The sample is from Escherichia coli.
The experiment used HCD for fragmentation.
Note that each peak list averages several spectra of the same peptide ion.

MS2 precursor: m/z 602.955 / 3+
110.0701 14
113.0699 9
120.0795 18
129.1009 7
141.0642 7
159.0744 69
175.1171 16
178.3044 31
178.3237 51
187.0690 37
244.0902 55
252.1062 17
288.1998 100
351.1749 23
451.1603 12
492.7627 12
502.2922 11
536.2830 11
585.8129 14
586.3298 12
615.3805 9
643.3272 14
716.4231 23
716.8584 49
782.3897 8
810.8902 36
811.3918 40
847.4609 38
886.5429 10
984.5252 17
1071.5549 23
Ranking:
#1 DAGMFDVSHMTIVDLR (high)
Mods: none
Theoretical neutral mass: 1805.8440 Da
Source protein: Aminomethyltransferase (gcvT, P27248)
Protein's organism: Escherichia coli
Marked peaks: y1 (175.1171); y2 (288.1998); y4 (502.2922); y5 (615.3805); y6 (716.4231); y7 (847.4609); y8 (984.5252); y8 2+ (492.7627); y9 (1071.5549); y9 2+ (536.2830); y10 2+ (585.8129); y11 2+ (643.3272); y12 2+ (716.8584); y14 2+ (810.8902); b2 (187.0690); b3 (244.0902); a2 (159.0744); int. GMFD (451.1603); imm(H) (110.0701); imm(F) (120.0795); y14 2+ isotope (811.3918)